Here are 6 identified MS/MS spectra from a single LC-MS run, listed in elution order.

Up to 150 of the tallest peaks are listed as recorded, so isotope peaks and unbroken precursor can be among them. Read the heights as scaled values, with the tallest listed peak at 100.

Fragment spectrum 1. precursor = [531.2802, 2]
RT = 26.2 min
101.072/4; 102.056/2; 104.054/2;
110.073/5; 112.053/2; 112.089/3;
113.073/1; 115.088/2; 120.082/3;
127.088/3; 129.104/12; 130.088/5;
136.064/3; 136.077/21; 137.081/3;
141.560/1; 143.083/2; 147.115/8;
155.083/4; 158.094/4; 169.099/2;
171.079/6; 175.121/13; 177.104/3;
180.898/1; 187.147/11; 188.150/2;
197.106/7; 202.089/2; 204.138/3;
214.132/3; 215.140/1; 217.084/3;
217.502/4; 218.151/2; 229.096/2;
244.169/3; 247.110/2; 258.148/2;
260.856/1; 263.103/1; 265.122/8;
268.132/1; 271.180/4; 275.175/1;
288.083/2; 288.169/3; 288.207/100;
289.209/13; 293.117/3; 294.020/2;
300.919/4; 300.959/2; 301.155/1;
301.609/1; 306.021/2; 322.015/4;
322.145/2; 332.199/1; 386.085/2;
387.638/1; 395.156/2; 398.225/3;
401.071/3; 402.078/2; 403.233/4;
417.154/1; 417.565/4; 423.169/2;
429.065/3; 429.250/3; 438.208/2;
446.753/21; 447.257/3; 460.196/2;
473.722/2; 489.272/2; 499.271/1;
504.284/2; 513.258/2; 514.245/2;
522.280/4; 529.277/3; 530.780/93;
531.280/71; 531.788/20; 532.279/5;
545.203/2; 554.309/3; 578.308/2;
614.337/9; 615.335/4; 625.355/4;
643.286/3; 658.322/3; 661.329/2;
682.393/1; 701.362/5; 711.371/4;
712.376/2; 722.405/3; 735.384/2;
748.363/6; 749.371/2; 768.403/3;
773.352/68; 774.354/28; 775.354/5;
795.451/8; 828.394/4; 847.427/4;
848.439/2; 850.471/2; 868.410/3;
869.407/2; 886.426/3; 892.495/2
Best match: GRVSEEDLR at M+1 (secure)
Order not fixed by the main ion series: G1-R2
Peak identities:
mz,ion
288.21,y2
530.78,precursor^2
531.28,precursor^2 isotope
773.35,b7
774.35,b7 isotope
289.21,y2 isotope
175.12,y1
197.11,b2-17
748.36,y6
775.35,b7 2nd isotope
847.43,y7
271.18,y2-17
403.23,y3
158.09,y1-17
658.32,b6
214.13,b2
529.28,b5
112.09,imm R-17
217.08,internal-SE
749.37,y6 isotope
661.33,y5
102.06,imm E

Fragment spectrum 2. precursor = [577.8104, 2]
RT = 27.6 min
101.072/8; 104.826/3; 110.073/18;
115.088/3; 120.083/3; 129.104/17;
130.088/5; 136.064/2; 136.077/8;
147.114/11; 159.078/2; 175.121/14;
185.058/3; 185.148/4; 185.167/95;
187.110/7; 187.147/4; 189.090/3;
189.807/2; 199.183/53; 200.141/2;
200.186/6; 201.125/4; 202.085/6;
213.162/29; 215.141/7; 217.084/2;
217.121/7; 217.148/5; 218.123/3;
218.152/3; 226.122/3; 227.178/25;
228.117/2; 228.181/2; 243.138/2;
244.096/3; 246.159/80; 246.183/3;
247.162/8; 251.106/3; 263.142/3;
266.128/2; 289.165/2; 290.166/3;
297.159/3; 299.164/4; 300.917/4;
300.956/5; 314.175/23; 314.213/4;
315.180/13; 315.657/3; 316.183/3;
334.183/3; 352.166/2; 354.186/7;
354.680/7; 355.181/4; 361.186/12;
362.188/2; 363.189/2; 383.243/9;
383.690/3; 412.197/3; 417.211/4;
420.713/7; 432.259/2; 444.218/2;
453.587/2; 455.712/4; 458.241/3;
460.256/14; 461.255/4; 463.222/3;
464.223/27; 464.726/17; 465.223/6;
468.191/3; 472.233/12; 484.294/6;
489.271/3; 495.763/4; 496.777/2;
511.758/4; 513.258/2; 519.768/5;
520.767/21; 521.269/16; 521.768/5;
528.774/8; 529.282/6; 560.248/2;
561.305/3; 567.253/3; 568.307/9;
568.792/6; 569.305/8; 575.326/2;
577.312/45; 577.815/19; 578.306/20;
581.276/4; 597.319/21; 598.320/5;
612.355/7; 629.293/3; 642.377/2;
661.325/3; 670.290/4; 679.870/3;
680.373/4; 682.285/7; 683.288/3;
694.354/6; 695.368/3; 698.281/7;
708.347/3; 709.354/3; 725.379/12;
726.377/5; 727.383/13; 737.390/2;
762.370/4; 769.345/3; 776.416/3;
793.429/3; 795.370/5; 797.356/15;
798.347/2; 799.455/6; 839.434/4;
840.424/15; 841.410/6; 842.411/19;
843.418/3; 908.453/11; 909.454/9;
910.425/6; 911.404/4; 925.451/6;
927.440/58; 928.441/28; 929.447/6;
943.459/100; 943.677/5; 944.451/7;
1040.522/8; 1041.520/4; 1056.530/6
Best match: ILSDQHVDAR at M+1 (secure)
Order not fixed by the main ion series: none
Peak identities:
mz,ion
246.16,y2
927.44,y8
199.18,a2
577.31,precursor^2
928.44,y8 isotope
464.22,y8^2
227.18,b2
520.77,y9^2
597.32,y5
577.82,precursor^2 isotope
110.07,imm H
464.73,y8^2 isotope
521.27,y9^2 isotope
460.26,y4
175.12,y1
361.19,y3
725.38,y6
908.45,b8
568.31,precursor-18^2
909.45,b8 isotope
101.07,imm Q
247.16,y2 isotope
1040.52,y9
354.68,y6-17^2
420.71,y7^2
354.19,y6-18^2
465.22,y8^2 2nd isotope
929.45,y8 2nd isotope
200.19,a2 isotope
910.43,y8-17
568.79,precursor-17^2
694.35,b6
726.38,y6 isotope
521.77,y9^2 2nd isotope
598.32,y5 isotope
455.71,y8-17^2
201.13,internal-LS
511.76,y9-18^2
355.18,y6-17^2 isotope
314.21,b3
299.16,y5^2
1041.52,y9 isotope
244.10,internal-DQ
708.35,y6-17
468.19,internal-SDQH
709.35,y6-17 isotope
793.43,b7
412.20,y7-17^2
228.18,b2 isotope
362.19,y3 isotope
352.17,internal-HVD
444.22,internal-LSDQ
266.13,internal-QH

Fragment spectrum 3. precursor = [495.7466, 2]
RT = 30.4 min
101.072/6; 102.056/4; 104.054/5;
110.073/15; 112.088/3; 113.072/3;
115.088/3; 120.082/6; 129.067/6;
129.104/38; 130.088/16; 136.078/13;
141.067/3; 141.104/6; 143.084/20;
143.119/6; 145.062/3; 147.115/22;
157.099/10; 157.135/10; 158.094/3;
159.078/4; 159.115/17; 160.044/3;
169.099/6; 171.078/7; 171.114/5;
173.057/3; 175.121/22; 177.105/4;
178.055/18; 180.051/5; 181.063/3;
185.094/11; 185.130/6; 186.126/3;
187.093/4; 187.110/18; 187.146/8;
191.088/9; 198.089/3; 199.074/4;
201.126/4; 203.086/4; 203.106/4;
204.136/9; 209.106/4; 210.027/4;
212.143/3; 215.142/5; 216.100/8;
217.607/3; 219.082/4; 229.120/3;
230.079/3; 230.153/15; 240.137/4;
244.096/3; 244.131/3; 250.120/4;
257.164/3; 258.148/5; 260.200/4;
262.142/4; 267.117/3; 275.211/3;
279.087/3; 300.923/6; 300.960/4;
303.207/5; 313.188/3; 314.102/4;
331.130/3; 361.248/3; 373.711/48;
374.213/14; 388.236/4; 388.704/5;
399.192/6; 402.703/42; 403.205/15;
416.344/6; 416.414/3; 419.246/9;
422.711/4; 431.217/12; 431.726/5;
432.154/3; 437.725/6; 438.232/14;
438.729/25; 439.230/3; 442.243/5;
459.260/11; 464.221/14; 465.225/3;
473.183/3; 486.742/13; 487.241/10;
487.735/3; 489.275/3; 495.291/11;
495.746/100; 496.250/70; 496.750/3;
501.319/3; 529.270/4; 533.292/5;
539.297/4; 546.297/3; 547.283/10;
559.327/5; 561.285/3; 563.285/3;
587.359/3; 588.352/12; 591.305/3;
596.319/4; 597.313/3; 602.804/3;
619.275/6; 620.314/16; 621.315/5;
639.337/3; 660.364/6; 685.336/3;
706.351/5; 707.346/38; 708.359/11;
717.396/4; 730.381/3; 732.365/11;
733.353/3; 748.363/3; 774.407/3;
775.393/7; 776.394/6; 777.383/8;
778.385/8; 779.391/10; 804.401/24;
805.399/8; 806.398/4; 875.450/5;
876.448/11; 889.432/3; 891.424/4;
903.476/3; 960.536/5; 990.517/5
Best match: TNDIEN(deam)VGK (probable)
Mass error: +12.2 ppm
Order not fixed by the main ion series: E5-N6
Peak identities:
mz,ion
495.75,precursor^2
496.25,precursor^2 isotope
129.10,y1-18
147.12,y1
187.11,y2-17
130.09,y1-17
486.74,precursor-18^2
487.24,precursor-18^2 isotope
547.28,y5
204.14,y2
216.10,b2
775.39,y7
776.39,y7 isotope
660.36,y6
303.21,y3
102.06,imm E
314.10,b3-17
199.07,b2-17
529.27,y5-18
889.43,y8
331.13,b3
496.75,precursor^2 2nd isotope
186.13,y2-18
198.09,b2-18

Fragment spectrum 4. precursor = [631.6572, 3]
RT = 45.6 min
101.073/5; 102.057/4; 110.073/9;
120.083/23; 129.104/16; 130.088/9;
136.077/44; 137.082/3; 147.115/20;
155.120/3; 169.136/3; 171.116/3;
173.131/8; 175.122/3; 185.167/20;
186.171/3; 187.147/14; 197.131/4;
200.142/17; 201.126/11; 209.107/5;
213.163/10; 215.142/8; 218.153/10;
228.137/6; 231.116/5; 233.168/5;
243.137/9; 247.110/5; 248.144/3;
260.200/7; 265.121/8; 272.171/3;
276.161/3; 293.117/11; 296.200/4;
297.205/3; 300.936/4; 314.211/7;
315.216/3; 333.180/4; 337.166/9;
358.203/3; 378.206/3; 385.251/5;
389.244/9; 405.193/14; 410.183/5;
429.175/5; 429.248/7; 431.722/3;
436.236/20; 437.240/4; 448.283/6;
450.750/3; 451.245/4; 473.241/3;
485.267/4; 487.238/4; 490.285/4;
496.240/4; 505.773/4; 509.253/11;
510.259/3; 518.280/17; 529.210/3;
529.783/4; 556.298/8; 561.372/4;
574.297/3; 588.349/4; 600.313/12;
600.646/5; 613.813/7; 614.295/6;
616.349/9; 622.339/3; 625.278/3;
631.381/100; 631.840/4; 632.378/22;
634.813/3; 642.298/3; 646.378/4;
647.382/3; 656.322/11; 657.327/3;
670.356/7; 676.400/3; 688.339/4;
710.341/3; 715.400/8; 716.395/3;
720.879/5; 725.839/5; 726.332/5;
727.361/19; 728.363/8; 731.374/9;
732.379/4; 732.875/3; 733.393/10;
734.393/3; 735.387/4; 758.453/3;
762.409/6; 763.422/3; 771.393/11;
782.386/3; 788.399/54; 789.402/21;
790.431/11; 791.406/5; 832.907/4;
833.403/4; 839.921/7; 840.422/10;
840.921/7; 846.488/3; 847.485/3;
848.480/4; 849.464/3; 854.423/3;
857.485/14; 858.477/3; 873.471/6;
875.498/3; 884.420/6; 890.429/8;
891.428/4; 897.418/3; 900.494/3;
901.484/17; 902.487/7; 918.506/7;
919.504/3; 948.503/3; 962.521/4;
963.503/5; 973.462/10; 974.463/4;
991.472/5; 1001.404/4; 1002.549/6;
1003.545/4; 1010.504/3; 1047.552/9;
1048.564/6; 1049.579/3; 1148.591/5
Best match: ASHNVFAYTLGDNNQIK at M+1 (secure)
Protein's organism: Leuconostoc gasicomitatum
Order not fixed by the main ion series: A1-N4, N13-Q15
Peak identities:
mz,ion
788.40,y7
136.08,imm Y
120.08,imm F
789.40,y7 isotope
147.12,y1
727.36,b7
901.48,y8
129.10,y1-18
509.25,b5
656.32,b6
973.46,b9-18
110.07,imm H
130.09,y1-17
616.35,y5
731.37,y6
890.43,b8
728.36,b7 isotope
902.49,y8 isotope
260.20,y2
101.07,imm Q
410.18,b4
991.47,b9
451.25,y8^2
496.24,b9^2
974.46,b9-18 isotope
487.24,b9-18^2
891.43,b8 isotope
732.38,y6 isotope
137.08,imm Y isotope
378.21,internal-YTL
510.26,b5 isotope
574.30,y10-18^2
657.33,b6 isotope

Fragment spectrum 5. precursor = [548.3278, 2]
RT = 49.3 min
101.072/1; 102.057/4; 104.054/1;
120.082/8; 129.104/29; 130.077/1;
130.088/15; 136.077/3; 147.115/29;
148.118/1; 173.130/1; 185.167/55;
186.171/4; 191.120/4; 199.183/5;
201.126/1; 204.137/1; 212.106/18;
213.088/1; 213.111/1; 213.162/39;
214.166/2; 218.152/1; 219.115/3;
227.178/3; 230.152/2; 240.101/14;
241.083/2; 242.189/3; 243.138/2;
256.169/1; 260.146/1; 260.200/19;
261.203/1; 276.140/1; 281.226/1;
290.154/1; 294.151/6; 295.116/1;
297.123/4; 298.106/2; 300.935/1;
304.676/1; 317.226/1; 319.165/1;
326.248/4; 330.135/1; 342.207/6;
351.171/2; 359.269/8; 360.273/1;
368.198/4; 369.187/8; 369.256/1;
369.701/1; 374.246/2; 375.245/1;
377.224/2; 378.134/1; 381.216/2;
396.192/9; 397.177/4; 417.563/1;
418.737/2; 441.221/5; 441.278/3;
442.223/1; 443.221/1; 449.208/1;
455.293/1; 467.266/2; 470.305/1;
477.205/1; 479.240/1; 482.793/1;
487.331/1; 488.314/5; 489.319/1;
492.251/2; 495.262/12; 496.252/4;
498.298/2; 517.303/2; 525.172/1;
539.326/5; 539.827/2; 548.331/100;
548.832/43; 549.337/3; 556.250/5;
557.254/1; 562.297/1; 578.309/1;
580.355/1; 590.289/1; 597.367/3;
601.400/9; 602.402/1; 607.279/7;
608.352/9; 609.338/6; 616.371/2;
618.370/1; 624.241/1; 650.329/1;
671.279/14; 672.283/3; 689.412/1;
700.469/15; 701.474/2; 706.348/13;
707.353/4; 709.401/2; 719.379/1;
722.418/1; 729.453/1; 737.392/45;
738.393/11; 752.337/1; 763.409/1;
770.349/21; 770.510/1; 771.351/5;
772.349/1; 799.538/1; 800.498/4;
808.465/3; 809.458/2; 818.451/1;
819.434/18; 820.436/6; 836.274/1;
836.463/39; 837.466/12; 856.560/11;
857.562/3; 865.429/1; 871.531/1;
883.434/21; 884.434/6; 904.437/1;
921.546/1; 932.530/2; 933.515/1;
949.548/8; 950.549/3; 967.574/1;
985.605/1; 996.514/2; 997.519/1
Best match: QE(-h2o)GVVLEVIK (probable)
Mass error: +6.8 ppm
Order not fixed by the main ion series: Q1-E2
Peak identities:
mz,ion
548.33,precursor^2
185.17,internal-VL-28
737.39,b7
548.83,precursor^2 isotope
213.16,internal-VL
836.46,b8
129.10,y1-18
147.12,y1
260.20,y2
819.43,b8-17
212.11,a2
130.09,y1-17
700.47,y6
240.10,b2
495.26,b5
837.47,b8 isotope
856.56,y8
738.39,b7 isotope
608.35,b6
396.19,b4
601.40,y5
949.55,b9
359.27,y3
820.44,b8-17 isotope
342.21,internal-VLE
488.31,y4
539.33,precursor-18^2
368.20,a4
102.06,imm E
186.17,internal-VL-28 isotope
297.12,b3
808.47,a8
857.56,y8 isotope
441.28,internal-VVLE
549.34,precursor^2 2nd isotope
950.55,b9 isotope
242.19,y2-18
214.17,internal-VL isotope
539.83,precursor-18^2 isotope
243.14,internal-LE
701.47,y6 isotope
709.40,a7
467.27,a5
261.20,y2 isotope
799.54,y7
921.55,a9
256.17,internal-GVV
719.38,b7-18
455.29,internal-LEVI
580.36,a6
470.31,y4-18
818.45,b8-18
101.07,a1
602.40,y5 isotope
213.11,a2 isotope
148.12,y1 isotope
360.27,y3 isotope
369.26,internal-GVVL
489.32,y4 isotope

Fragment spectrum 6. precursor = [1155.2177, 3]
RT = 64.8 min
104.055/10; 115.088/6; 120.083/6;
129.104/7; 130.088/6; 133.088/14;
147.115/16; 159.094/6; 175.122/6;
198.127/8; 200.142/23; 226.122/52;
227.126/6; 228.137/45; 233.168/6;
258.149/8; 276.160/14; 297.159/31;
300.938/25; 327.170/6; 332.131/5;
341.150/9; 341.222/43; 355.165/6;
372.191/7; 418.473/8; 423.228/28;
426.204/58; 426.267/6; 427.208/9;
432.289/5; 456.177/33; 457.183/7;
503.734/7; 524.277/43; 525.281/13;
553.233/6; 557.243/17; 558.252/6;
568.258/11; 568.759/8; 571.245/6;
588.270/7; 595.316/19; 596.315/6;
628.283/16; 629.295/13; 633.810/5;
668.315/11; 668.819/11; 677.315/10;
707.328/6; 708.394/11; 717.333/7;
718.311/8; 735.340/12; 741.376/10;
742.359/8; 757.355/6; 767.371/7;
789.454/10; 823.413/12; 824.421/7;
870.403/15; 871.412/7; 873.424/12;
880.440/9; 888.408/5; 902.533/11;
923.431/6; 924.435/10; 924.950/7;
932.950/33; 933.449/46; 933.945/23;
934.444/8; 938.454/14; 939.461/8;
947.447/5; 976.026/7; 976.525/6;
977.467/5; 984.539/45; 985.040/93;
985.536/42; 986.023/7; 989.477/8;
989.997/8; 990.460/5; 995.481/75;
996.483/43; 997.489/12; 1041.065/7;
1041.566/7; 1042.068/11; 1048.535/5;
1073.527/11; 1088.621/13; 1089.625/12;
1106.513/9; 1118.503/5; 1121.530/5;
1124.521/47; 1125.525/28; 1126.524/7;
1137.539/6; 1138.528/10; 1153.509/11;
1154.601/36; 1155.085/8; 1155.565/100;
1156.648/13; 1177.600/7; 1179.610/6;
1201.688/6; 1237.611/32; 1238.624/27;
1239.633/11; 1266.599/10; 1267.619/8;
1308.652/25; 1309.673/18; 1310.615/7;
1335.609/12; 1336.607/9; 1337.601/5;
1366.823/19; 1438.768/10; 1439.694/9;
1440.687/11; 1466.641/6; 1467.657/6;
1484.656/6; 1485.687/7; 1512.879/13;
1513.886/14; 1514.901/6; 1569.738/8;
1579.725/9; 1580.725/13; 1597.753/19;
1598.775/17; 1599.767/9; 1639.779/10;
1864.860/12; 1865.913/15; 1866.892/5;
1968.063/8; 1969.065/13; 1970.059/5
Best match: QSGVSEFSTTEISMLPQAEMALEGDDLATFEK at M+2 (secure)
Order not fixed by the main ion series: Q1-V4, S5-E6, S8-T9, T10-E11, S13-M14, P16-Q17, A18-E19
Peak identities:
mz,ion
995.48,y9
426.20,internal-PQAE
1124.52,y10
933.45,y17^2 isotope
524.28,y4
996.48,y9 isotope
932.95,y17^2
1237.61,y11
297.16,internal-PQA
1125.53,a11
423.23,y3
1238.62,y11 isotope
1308.65,y12
933.95,y17^2 2nd isotope
595.32,y5
1597.75,b15
557.24,internal-PQAEM
628.28,internal-PQAEMA
147.12,y1
938.45,y8
276.16,y2
525.28,y4 isotope
1580.73,b15-17
1335.61,b13-18
823.41,y7
735.34,b7
997.49,y9 2nd isotope
1864.86,y17
1440.69,y13 isotope
1239.63,y11 2nd isotope
708.39,y6
1153.51,b11
924.44,y17-17^2
104.06,imm M
1639.78,y15
1266.60,b12
1439.69,y13
427.21,internal-PQAE isotope
1106.51,y10-18
1336.61,b13-18 isotope
1579.73,b15-18
258.15,y2-18
718.31,b7-17
989.48,y18^2
939.46,y8 isotope
934.44,y17^2 3rd isotope
372.19,b4
588.27,b6
1126.52,a11 isotope
717.33,b7-18
129.10,y1-18
824.42,y7 isotope
1484.66,b14
1467.66,b14-17
596.32,y5 isotope
1466.64,b14-18
571.25,b6-17
130.09,y1-17
923.43,b9
355.17,b4-17
120.08,imm F
332.13,internal-AEM
1337.60,b13-18 2nd isotope
977.47,y9-18

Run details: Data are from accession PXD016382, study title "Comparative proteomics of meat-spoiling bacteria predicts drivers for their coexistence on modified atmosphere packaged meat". Recorded for this sample: material: bacterial cells; medium: meat simulation medium; time: exponential growth phase. Proteolysis: trypsin. Acquisition details: instrument Q Exactive HF-X, fragmentation HCD.